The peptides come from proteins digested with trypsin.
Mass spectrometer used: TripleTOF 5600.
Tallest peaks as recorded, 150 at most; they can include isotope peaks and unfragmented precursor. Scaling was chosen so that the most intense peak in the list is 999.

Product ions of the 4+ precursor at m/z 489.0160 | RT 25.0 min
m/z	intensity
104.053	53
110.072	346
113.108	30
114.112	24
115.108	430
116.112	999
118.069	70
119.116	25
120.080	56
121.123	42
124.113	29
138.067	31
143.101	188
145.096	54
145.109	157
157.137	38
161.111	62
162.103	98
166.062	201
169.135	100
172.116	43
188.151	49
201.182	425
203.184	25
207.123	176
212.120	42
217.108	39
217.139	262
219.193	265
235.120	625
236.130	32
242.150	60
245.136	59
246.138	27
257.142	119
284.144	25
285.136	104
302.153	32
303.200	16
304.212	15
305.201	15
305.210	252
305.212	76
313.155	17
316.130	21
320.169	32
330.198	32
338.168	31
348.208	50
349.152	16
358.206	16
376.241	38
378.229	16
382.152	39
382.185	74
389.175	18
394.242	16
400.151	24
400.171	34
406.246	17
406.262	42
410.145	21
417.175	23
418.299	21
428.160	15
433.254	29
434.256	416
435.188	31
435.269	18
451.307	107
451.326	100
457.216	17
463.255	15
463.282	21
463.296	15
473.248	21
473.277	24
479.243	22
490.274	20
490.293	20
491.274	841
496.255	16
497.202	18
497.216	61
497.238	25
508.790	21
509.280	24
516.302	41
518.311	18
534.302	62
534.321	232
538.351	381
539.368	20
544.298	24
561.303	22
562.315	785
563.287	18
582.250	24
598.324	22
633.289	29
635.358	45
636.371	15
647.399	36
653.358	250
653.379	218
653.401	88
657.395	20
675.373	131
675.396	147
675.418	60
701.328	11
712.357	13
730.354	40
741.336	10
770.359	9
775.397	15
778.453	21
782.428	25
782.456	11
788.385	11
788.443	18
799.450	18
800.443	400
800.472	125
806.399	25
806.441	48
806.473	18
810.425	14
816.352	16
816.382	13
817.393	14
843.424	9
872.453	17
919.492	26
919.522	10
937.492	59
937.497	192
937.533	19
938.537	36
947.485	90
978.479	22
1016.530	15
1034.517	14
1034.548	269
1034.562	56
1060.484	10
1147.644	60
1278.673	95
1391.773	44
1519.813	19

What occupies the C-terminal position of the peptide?
K, lysine.

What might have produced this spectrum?
  (itraq8)-EGALMLPHFN(deam)SK(itraq8) (secure, 99%)

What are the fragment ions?
116.112 → reporter ion
491.274 → b2
562.315 → b3
235.120 → internal PH
115.108 → reporter ion
434.256 → b1
800.443 → y4
538.351 → y2
110.072 → imm(H)
534.321 → a3
653.379 → y3
937.497 → y5
207.123 → internal PH-CO
675.396 → b4
257.142 → internal HF-CO
285.136 → internal HF
451.326 → y1
1278.673 → y8
305.212 → intact tag
497.216 → internal PHFN(deam)
242.150 → internal GAL
1147.644 → y7
1034.562 → y6
104.053 → imm(M)
806.441 → b5
635.358 → y3-H2O
1391.773 → y9
406.262 → a1
113.108 → reporter ion
919.492 → y5-H2O
119.116 → reporter ion
782.428 → y4-H2O
114.112 → reporter ion
544.298 → b3-H2O
479.243 → internal MLPH
463.282 → a2
657.395 → b4-H2O
1519.813 → y11
788.443 → b5-H2O
1016.530 → y6-H2O
919.522 → b6

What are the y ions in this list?
y1, y2, y3, y4, y5, y6, y7, y8, y9 and y11.

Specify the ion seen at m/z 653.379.
The peak at m/z 653.379 is y3: the last 3 residues (NSK), charge 1+.

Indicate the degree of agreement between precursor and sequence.
Against the calculated m/z of 489.0235, the error is -15.4 ppm.

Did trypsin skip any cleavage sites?
No site was missed.